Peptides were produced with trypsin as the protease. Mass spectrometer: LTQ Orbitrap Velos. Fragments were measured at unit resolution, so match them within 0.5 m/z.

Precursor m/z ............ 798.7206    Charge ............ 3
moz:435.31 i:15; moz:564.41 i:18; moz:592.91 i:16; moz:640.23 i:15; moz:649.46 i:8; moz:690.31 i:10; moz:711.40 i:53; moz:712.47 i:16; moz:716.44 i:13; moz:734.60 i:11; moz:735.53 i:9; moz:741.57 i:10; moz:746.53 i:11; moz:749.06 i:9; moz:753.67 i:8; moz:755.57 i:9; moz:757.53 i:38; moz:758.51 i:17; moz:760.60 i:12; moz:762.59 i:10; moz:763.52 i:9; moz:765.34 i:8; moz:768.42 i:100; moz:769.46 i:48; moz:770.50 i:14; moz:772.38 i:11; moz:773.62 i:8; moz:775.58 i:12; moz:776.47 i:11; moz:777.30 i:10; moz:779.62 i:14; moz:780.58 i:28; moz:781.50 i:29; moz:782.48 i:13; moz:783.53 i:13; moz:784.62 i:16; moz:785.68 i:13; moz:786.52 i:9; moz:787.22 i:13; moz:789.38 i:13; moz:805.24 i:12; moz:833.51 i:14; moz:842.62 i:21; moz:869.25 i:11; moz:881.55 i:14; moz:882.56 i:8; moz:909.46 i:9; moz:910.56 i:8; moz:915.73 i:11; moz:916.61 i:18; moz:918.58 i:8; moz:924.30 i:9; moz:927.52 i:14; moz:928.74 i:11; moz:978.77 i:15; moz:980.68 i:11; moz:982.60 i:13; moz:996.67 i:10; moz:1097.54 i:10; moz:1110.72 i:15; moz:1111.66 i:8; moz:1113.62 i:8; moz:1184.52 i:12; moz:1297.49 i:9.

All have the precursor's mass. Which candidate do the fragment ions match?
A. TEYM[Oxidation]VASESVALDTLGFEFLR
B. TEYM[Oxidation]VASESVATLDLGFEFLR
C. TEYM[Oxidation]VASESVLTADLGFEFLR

Option: A; peptide: TEYM[Oxidation]VASESVALDTLGFEFLR.

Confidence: 99%
Fragment assignments:
y3 435.31
y4 564.41
b11^2 592.91
b5 640.23
b12^2 649.46
y5 or b6 711.40
y13^2 734.60
b14^2 757.53
y6 768.42
y6 iso1 769.46
b16-H2O^2 or y15-H2O^2 833.51
y15^2 or b16^2 842.62
y7 881.55
y7 iso1 882.56
b8-H2O 909.46
b8 or y17^2 927.52
b18^2 980.68
y8 982.60
y9 1097.54
b20^2 1110.72
b10 1113.62
b11 1184.52